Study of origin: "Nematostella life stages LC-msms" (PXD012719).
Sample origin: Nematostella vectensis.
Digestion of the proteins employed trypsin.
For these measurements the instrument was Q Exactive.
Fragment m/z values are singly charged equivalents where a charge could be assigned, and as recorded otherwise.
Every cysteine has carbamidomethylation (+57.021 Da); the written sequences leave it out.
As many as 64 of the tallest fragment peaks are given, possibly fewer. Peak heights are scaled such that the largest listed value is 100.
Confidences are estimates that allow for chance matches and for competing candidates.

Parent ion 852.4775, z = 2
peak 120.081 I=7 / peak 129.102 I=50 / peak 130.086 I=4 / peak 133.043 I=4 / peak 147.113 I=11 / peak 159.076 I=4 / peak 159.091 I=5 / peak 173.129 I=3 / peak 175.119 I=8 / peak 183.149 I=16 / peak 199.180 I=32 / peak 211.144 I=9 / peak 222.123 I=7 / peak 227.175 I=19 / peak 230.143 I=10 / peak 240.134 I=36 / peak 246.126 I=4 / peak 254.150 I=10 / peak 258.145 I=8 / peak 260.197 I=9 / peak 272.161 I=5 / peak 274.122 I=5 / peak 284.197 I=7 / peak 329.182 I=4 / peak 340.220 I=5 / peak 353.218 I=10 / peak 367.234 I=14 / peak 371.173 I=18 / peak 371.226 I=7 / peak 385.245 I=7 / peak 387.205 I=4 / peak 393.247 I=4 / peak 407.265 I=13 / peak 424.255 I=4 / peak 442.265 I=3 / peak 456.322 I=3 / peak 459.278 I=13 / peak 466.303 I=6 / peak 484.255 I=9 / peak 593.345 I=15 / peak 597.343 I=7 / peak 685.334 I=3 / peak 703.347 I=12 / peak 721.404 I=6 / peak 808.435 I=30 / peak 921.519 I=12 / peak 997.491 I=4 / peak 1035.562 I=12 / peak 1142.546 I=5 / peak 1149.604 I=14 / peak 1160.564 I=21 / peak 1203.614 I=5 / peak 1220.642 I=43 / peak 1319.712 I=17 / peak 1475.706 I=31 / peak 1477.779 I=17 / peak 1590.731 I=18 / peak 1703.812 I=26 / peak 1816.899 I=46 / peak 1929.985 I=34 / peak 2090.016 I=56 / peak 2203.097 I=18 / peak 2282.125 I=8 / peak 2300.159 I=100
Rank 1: LLGTVANNISQWFIK - confident, 99%
Formula: C80H126N20O21
Error: -0.1 ppm
Intensity explained: 44%
Bond coverage: 13 of 14
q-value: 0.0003
Organism: Nematostella vectensis
Observed mass: 1702.940 Da
Fragment matches: 147.113 [y1+] | 260.197 [y2+] | 407.265 [y3+] | 593.345 [y4+] | 721.404 [y5+] | 808.435 [y6+] | 921.519 [y7+] | 1035.562 [y8+] | 1149.604 [y9+] | 1220.642 [y10+] | 1319.712 [y11+] | 1477.779 [y13+] | 227.175 [b2+] | 284.197 [b3+] | 385.245 [b4+] | 129.102 [y1-H2O+] | 130.086 [y1-NH3+] | 1203.614 [y10-NH3+] | 367.234 [b4-H2O+] | 466.303 [b5-H2O+] | 199.180 [a2+] | 240.134 [internal GTV-H2O] | 254.150 [internal LGT-H2O] | 258.145 [internal GTV] | 272.161 [internal LGT] | 329.182 [internal ISQ] | 371.226 [internal LGTV] | 120.081 [imm(F)] | 159.091 [imm(W)]